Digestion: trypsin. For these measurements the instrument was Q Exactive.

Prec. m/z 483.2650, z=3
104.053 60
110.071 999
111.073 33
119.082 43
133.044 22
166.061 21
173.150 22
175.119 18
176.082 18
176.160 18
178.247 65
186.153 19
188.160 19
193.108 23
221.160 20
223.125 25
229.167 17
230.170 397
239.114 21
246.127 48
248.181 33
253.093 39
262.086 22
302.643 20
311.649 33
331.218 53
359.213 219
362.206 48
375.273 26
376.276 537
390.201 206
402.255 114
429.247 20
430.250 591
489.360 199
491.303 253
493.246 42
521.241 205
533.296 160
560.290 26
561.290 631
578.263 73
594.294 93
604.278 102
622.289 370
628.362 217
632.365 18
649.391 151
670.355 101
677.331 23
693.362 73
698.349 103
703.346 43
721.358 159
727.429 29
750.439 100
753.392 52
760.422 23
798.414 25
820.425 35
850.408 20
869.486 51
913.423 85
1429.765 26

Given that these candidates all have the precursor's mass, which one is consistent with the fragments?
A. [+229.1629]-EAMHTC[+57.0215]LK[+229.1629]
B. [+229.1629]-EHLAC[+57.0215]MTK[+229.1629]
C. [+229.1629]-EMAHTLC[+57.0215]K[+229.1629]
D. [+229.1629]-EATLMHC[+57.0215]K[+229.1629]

Which one? A, [+229.1629]-EAMHTC[+57.0215]LK[+229.1629].

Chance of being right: 99%
Interpreted peaks:
  104.053 immonium M
  110.071 immonium H
  111.073 immonium H isotope
  133.044 immonium C(cam)
  230.170 intact tag
  239.114 int(HT)
  262.086 int(TC[+57.0215])
  331.218 a1
  359.213 b1
  376.276 y1
  402.255 a2
  430.250 b2
  489.360 y2
  533.296 a3
  561.290 b3
  632.365 y3-NH3
  649.391 y3
  670.355 a4
  698.349 b4
  750.439 y4
  869.486 y5-H2O
Probable second peptide in the scan: [+229.1629]-C[+57.0215]MTVVHDK[+229.1629], charge 3, m/z 483.26; its peaks: y2 491.303, b2 521.241, b3 622.289, y3 628.362, b4 721.358, y4 727.429, b5 820.425